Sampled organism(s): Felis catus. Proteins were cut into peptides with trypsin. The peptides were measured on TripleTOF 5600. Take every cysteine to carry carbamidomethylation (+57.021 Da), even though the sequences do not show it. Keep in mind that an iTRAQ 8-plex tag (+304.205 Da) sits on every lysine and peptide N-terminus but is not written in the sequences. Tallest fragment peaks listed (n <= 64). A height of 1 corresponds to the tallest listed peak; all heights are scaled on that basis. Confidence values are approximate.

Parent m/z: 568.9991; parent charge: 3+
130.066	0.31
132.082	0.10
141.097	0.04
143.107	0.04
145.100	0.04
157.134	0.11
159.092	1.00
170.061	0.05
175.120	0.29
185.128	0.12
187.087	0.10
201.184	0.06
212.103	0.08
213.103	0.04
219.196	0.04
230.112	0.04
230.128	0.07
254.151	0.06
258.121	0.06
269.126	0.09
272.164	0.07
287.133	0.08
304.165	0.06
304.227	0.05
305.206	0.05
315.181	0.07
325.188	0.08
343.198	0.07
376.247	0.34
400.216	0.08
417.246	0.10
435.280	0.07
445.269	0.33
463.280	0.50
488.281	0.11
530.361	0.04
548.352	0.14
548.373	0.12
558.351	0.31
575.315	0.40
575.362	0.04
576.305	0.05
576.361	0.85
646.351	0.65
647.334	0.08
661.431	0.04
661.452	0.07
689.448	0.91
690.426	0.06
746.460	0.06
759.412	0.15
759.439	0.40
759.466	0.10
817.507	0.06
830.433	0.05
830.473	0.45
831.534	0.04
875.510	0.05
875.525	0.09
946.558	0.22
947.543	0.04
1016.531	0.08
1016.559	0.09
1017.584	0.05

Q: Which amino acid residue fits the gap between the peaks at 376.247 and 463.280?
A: A difference of 87.033 is observed; it matches serine (S), residue mass 87.032.

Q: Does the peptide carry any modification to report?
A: No, none.

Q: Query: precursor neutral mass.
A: 1703.975 Da, where the mass equals 3 times (m/z − 1.00728).

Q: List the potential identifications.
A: {"ASLLWALASALER": 0.99}

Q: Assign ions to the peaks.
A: 175.12 -> y1; 304.17 -> y2; 417.25 -> y3; 488.28 -> y4; 575.32 -> y5; 646.35 -> y6; 759.44 -> y7; 830.47 -> y8; 1016.56 -> y9; 376.25 -> b1; 463.28 -> b2; 576.36 -> b3; 689.45 -> b4; 875.53 -> b5; 946.56 -> b6; 287.13 -> y2-NH3; 400.22 -> y3-NH3; 445.27 -> b2-H2O; 558.35 -> b3-H2O; 435.28 -> a2; 548.37 -> a3; 661.45 -> a4; 157.13 -> internal AL-CO; 185.13 -> internal AL; 212.10 -> internal ASA-H2O; 230.11 -> internal ASA; 230.13 -> internal WA-CO; 258.12 -> internal WA; 343.20 -> internal ALAS; 159.09 -> immonium W

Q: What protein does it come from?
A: Aldehyde dehydrogenase domain-containing protein (ALDH16A1, A0ABI7Z6V8), residues 589 to 601.

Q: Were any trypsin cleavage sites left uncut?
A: Missed sites: 0.

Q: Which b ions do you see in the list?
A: b1, b2, b3, b4, b5 and b6.